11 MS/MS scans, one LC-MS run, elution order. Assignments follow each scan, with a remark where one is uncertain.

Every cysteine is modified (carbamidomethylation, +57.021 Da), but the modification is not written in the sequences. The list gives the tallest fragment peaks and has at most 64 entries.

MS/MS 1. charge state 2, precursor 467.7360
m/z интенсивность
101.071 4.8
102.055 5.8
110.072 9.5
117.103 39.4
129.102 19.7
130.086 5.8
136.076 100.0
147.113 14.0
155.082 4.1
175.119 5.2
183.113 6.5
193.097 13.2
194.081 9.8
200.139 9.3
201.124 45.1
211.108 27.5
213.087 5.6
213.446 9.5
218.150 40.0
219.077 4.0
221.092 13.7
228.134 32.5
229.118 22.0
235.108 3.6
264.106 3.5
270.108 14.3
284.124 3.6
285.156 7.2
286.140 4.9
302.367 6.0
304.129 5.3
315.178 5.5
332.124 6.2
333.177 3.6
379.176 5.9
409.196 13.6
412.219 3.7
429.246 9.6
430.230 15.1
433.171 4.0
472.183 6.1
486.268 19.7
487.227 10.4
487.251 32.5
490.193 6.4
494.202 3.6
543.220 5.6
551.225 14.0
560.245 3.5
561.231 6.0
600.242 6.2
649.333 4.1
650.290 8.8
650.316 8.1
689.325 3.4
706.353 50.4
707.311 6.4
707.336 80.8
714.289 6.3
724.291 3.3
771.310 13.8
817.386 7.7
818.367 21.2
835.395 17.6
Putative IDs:
1. VQGYGPN[+0.9840]AK: 99%
Fragment matches:
101.071 → Q immonium
129.102 → y1-H2O
130.086 → y1-NH3
136.076 → Y immonium
147.113 → y1
155.082 → internal GP
193.097 → internal GY-CO
200.139 → a2
201.124 → y2-NH3
211.108 → b2-NH3
213.087 → internal PN[+0.9840]
218.150 → y2
221.092 → internal GY
228.134 → b2
270.108 → internal GPN[+0.9840]
284.124 → internal PN[+0.9840]A
285.156 → b3
333.177 → y3
412.219 → y4-H2O
430.230 → y4
433.171 → internal YGPN[+0.9840]
487.227 → b5-H2O
487.251 → y5
650.316 → y6
707.336 → y7
818.367 → y8-NH3
835.395 → y8

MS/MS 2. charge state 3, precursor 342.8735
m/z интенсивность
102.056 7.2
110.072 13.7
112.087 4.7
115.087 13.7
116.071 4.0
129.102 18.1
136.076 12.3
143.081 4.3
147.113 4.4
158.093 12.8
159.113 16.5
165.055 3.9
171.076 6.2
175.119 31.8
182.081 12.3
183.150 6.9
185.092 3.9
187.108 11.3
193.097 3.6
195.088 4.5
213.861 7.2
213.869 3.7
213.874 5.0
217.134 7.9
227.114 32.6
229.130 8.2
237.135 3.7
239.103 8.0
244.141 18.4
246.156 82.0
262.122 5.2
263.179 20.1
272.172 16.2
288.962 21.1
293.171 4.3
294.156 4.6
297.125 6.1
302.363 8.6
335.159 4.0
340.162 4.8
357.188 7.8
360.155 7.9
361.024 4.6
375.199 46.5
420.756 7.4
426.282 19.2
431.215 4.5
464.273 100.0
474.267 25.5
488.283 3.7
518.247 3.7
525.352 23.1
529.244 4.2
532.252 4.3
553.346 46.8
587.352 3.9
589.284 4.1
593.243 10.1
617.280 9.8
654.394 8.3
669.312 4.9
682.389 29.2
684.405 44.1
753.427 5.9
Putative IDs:
1. VSRPIVQ[+0.9840]AR: 99%
Fragment matches:
112.087 → R-NH3 immonium
158.093 → y1-NH3
159.113 → a2
175.119 → y1
187.108 → b2
229.130 → y2-NH3
244.141 → internal SR
246.156 → y2
357.188 → y3-H2O
375.199 → y3
420.756 → y7^2
464.273 → y8^2
474.267 → y4
525.352 → a5
553.346 → b5
587.352 → y5
684.405 → y6

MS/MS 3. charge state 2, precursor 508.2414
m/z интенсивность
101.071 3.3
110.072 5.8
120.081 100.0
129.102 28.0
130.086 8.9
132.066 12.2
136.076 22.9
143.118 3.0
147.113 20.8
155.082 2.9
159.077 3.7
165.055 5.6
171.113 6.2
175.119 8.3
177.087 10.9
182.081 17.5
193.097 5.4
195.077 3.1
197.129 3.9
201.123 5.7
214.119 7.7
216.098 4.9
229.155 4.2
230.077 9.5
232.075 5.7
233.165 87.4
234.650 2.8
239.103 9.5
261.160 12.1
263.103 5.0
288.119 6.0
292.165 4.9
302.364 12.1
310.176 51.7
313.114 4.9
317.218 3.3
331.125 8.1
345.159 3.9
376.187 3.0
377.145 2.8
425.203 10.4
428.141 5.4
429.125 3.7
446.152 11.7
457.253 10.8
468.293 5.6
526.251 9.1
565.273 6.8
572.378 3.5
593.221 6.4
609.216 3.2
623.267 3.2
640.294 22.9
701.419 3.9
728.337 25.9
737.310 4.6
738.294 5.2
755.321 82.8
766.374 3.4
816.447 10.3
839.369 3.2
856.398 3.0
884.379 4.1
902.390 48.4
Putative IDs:
1. LFDNTDYK: 99%
Fragment matches:
120.081 → F immonium
129.102 → y1-H2O
130.086 → y1-NH3
136.076 → Y immonium
147.113 → y1
216.098 → internal NT
230.077 → internal DN
233.165 → a2
261.160 → b2
263.103 → internal FD
292.165 → y2-H2O
310.176 → y2
313.114 → internal DNT-H2O
331.125 → internal DNT
376.187 → b3
377.145 → internal FDN
425.203 → y3
446.152 → internal DNTD
526.251 → y4
623.267 → y5-NH3
640.294 → y5
737.310 → y6-H2O
738.294 → y6-NH3
755.321 → y6
884.379 → y7-H2O
902.390 → y7

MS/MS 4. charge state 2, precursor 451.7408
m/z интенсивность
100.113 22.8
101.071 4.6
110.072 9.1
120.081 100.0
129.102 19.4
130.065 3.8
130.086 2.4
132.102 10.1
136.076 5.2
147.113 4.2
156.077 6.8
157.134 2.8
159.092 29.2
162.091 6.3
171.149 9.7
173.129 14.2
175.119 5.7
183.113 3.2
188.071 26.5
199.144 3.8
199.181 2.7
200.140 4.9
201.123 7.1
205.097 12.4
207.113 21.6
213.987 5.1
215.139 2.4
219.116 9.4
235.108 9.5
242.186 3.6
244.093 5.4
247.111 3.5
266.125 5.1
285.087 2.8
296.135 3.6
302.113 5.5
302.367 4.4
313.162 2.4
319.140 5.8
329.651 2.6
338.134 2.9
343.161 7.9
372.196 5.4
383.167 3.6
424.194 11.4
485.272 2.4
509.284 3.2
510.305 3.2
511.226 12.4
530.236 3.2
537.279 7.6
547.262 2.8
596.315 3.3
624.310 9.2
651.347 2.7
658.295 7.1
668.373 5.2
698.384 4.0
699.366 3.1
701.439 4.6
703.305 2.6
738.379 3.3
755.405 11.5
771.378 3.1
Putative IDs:
1. FSGTHQII: 40%
2. FSGTHQIL: 40%
Leucine and isoleucine cannot be told apart here.
Fragment matches, assuming the first:
101.071 → Q immonium
110.072 → H immonium
120.081 → F immonium
132.102 → y1
207.113 → a2
235.108 → b2
296.135 → internal GTH
329.651 → b6^2
383.167 → internal SGTH
424.194 → internal GTHQ
510.305 → y4
530.236 → b5
651.347 → y6-NH3
658.295 → b6
668.373 → y6
738.379 → y7-NH3
755.405 → y7
771.378 → b7

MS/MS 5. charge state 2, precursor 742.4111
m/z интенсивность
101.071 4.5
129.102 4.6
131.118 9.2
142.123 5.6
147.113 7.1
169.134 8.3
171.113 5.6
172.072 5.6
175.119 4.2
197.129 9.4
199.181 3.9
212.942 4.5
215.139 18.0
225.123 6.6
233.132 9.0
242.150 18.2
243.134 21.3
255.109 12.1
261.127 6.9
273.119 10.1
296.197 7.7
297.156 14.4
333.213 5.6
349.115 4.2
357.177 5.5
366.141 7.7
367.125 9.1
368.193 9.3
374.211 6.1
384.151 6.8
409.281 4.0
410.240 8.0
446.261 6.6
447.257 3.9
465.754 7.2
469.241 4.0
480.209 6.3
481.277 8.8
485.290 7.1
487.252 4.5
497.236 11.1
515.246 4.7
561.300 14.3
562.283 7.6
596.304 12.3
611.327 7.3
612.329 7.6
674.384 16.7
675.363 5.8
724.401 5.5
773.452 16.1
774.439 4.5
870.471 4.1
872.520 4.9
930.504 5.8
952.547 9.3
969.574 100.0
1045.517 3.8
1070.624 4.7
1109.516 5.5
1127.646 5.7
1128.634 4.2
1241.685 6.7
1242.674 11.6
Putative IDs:
1. LQN[+0.9840]GTPVVINNSVK: 90%
2. LQ[+0.9840]NGTPVVINNSVK: 10%
The site of the modification is ambiguous.
Fragment matches, assuming the first:
101.071 → Q immonium
129.102 → y1-H2O
147.113 → y1
169.134 → internal PV-CO
197.129 → internal PV
225.123 → b2-NH3
242.150 → b2
296.197 → internal PVV
333.213 → y3
357.177 → b3
409.281 → internal PVVI
447.257 → y4
485.290 → y9^2
487.252 → a5
497.236 → b5-H2O
515.246 → b5
561.300 → y5
674.384 → y6
773.452 → y7
872.520 → y8
952.547 → y9-NH3
969.574 → y9
1070.624 → y10
1127.646 → y11
1242.674 → y12

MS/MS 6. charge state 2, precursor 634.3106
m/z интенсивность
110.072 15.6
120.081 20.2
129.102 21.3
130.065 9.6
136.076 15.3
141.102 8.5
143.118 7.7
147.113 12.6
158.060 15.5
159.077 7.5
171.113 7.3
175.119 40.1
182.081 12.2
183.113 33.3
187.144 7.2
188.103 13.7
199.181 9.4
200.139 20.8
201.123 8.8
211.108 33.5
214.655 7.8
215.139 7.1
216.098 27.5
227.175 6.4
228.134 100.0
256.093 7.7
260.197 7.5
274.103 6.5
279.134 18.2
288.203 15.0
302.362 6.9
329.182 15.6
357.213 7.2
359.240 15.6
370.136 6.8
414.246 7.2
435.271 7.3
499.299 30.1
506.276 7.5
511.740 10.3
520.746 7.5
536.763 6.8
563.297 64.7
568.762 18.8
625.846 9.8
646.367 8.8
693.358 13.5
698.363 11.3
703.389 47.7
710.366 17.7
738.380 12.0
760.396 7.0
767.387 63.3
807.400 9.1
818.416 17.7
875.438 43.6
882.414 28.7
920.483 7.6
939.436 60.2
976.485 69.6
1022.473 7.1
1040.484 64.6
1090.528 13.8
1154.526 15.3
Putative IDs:
1. INTGDGFGM[+15.9949]ALR: 99%
Fragment matches:
120.081 → F immonium
159.077 → internal TG
175.119 → y1
188.103 → internal NT-CO
200.139 → a2
211.108 → b2-NH3
216.098 → internal NT
228.134 → b2
256.093 → internal TGD-H2O
274.103 → internal TGD
288.203 → y2
329.182 → b3
359.240 → y3
499.299 → y5-CH4SO
506.276 → y4
511.740 → y10-H2O^2
520.746 → y10^2
563.297 → y5
568.762 → y11-H2O^2
646.367 → y6-CH4SO
703.389 → y7-CH4SO
710.366 → y6
767.387 → y7
818.416 → y8-CH4SO
875.438 → y9-CH4SO
882.414 → y8
939.436 → y9
976.485 → y10-CH4SO
1022.473 → y10-H2O
1040.484 → y10
1090.528 → y11-CH4SO
1154.526 → y11

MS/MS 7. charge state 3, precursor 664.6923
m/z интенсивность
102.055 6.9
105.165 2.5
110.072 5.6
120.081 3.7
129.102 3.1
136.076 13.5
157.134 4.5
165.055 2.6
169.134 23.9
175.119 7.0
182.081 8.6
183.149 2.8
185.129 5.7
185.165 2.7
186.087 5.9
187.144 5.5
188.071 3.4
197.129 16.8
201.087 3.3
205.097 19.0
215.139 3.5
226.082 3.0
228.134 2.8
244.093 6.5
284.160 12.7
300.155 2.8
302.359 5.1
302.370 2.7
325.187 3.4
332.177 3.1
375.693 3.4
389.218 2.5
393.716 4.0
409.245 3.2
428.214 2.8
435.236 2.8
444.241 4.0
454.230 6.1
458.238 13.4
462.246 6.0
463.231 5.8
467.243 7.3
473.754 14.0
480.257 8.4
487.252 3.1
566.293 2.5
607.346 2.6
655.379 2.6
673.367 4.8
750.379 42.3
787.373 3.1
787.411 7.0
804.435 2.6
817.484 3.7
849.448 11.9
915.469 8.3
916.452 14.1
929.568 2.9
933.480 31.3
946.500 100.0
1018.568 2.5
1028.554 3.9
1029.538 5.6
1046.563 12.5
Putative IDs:
1. QTLHPINEIPVSPVYER: 99%
Fragment matches:
102.055 → E immonium
110.072 → H immonium
136.076 → Y immonium
169.134 → internal PV-CO
175.119 → y1
187.144 → internal TL-CO
197.129 → internal PV
215.139 → internal TL
226.082 → internal NE-H2O
228.134 → internal IN
244.093 → internal NE
284.160 → internal PVS
325.187 → b3-H2O
332.177 → y5^2
375.693 → y6^2
393.716 → b7-H2O^2
454.230 → internal PINE
458.238 → b8-H2O^2
462.246 → b4-H2O
463.231 → b4-NH3
467.243 → b8^2
473.754 → y8^2
480.257 → b4
566.293 → y4
673.367 → b6-NH3
750.379 → y6
787.411 → b7-NH3
804.435 → b7
849.448 → y7
915.469 → b8-H2O
916.452 → b8-NH3
933.480 → b8
946.500 → y8
1018.568 → a9
1028.554 → b9-H2O
1029.538 → b9-NH3
1046.563 → b9

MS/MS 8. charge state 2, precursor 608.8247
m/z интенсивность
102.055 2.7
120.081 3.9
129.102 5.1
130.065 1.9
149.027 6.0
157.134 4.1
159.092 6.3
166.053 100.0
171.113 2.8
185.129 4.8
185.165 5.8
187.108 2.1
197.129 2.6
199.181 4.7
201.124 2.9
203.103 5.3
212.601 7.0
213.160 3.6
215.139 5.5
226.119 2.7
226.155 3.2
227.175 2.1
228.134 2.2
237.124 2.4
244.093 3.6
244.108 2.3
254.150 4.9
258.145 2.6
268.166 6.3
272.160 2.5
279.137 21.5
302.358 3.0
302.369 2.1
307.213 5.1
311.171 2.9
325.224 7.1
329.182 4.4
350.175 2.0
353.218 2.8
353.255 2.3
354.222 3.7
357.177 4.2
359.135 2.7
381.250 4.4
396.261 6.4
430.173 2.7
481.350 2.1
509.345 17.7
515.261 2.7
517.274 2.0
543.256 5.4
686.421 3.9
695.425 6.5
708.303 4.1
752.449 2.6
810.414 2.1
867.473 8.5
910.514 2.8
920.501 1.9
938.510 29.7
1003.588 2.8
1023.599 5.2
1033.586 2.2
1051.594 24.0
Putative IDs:
1. KPVAIWGDALM[+15.9949]: 99%
Fragment matches:
102.055 → y1-CH4SO
157.134 → internal AI-CO
159.092 → W immonium
166.053 → y1
171.113 → internal VA
185.129 → internal AI
197.129 → internal PV
215.139 → y2-CH4SO
226.155 → b2
244.093 → internal GDA
244.108 → internal WG
268.166 → internal PVA
279.137 → y2
307.213 → b3-H2O
325.224 → b3
350.175 → y3
357.177 → internal GDAL
359.135 → internal WGD
381.250 → internal PVAI
396.261 → b4
430.173 → internal WGDA
481.350 → a5
509.345 → b5
695.425 → b6
708.303 → y6
752.449 → b7
867.473 → b8
910.514 → a9
920.501 → b9-H2O
938.510 → b9
1023.599 → a10
1033.586 → b10-H2O
1051.594 → b10

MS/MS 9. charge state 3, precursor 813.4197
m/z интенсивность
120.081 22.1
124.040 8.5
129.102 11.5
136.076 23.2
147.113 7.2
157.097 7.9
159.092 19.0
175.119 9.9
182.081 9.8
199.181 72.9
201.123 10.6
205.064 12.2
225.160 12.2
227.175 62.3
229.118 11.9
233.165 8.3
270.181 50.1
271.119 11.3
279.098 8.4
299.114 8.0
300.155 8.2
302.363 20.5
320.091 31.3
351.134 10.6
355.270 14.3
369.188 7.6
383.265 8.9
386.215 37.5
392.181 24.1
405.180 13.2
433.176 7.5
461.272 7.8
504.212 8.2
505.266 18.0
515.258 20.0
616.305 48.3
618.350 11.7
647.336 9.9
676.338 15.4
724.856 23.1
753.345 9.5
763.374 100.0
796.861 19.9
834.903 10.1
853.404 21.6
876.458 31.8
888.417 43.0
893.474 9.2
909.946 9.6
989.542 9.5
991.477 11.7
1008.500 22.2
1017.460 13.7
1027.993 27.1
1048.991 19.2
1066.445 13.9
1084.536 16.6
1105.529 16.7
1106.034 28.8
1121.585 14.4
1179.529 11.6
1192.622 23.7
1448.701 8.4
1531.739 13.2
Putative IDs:
1. LLIDYLLSGESSKEPDSQGAGTR selected as M+2: 99%
Fragment matches:
136.076 → Y immonium
175.119 → y1
199.181 → a2
227.175 → b2
386.215 → y4-H2O
392.181 → internal IDY
505.266 → internal LIDY
618.350 → b5
676.338 → y7
753.345 → y15^2
796.861 → y16^2
853.404 → y17^2
888.417 → y9
909.946 → y18^2
991.477 → y19^2
1008.500 → b19-NH3^2
1017.460 → y10
1048.991 → y20^2
1105.529 → y21^2
1106.034 → y21^2+i

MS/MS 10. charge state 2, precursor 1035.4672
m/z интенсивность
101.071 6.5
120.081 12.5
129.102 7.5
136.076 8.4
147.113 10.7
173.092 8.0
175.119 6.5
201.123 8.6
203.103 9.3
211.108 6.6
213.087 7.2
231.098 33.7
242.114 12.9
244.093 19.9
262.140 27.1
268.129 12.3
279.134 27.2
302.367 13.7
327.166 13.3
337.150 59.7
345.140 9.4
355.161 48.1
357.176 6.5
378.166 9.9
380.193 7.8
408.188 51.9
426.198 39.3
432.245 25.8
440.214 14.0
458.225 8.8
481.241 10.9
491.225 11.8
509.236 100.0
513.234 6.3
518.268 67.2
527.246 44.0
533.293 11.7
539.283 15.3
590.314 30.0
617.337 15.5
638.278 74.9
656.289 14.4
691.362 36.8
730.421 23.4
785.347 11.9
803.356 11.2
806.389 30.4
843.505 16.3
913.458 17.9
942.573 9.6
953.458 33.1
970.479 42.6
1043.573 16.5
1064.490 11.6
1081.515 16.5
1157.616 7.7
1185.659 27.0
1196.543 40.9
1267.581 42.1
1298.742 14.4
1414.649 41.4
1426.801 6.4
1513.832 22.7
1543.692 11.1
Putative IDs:
1. LN[-17.0265]GSATEFADQFDTGTGLDK: 70%
Fragment matches:
101.071 → Q immonium
120.081 → F immonium
129.102 → y1-H2O
147.113 → y1
173.092 → internal AT
203.103 → internal TE-CO
211.108 → b2
213.087 → internal TE-H2O
231.098 → internal TE
244.093 → internal DQ
262.140 → y2
268.129 → b3
327.166 → a4
337.150 → b4-H2O
355.161 → b4
378.166 → internal TEF
408.188 → b5-H2O
426.198 → b5
432.245 → y4
509.236 → b6-H2O
527.246 → b6
533.293 → y5
590.314 → y6
638.278 → b7-H2O
656.289 → b7
691.362 → y7
785.347 → b8-H2O
803.356 → b8
806.389 → y8
953.458 → y9
1064.490 → y10-NH3
1081.515 → y10
1196.543 → y11
1267.581 → y12
1414.649 → y13
1543.692 → y14

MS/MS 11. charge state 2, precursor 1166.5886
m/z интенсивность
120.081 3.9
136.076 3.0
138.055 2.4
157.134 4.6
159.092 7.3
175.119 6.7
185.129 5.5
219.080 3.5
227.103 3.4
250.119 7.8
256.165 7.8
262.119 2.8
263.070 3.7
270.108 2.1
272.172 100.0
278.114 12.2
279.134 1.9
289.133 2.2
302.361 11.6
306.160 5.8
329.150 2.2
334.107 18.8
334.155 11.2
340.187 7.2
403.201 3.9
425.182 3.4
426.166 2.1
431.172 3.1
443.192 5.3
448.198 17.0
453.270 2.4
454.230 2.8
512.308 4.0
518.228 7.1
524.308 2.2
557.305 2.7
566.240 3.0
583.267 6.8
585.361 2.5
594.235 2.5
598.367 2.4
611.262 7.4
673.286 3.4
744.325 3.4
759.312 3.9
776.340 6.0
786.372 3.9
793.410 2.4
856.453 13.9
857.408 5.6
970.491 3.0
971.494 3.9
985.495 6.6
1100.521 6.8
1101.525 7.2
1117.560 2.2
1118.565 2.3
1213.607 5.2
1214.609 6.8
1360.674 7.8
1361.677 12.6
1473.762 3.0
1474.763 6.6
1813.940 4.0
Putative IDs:
1. AIAM[+15.9949]DPELLFLDEPTTGLDPR selected as M+2: 99%
Fragment matches:
120.081 → F immonium
157.134 → a2
175.119 → y1
185.129 → b2
219.080 → internal AM[+15.9949]
227.103 → internal PE
256.165 → b3
263.070 → internal M[+15.9949]D
272.172 → y2
334.107 → internal AM[+15.9949]D
340.187 → internal PEL
403.201 → b4
453.270 → internal PELL
454.230 → b5-CH4SO
518.228 → b5
557.305 → y5
744.325 → b7
793.410 → b8-CH4SO
856.453 → y8
857.408 → b8
970.491 → b9
971.494 → b9+i
985.495 → y9
1100.521 → y10
1101.525 → y10+i
1117.560 → b10
1118.565 → b10+i
1213.607 → y11
1214.609 → y11+i
1360.674 → y12
1361.677 → y12+i
1473.762 → y13
1474.763 → y13+i

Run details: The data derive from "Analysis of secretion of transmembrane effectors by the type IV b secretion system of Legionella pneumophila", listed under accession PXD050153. The sample derives from Legionella pneumophila. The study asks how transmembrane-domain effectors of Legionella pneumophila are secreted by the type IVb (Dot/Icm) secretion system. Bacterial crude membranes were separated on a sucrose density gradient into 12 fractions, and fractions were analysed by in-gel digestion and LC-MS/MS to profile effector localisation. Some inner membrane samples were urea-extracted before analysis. The protein sample was treated with trypsin for digestion. The mass spectrometer used was Q Exactive, with HCD as the fragmentation method.